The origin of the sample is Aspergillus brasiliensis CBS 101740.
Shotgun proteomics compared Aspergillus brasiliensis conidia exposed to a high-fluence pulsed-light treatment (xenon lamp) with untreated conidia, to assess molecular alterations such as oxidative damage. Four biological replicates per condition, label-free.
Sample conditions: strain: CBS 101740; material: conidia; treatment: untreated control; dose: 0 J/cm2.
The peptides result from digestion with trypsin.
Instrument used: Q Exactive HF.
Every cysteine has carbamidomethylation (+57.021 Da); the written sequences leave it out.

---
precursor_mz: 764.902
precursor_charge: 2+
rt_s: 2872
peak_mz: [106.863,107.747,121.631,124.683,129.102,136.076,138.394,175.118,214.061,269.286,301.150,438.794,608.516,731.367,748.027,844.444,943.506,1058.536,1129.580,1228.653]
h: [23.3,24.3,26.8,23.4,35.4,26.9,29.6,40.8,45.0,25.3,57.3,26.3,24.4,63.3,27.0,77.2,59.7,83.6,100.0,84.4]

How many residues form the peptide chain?
Peptide length = 14 residues.

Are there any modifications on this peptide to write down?
None.

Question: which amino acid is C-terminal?
It is arginine (R).

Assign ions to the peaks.
y1 (175.118) | y6 (731.367) | y7 (844.444) | y8 (943.506) | y9 (1058.536) | y10 (1129.580) | y11 (1228.653) | b3 (301.150)

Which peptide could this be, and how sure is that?
TAQVADVIGEEQIR, 0.99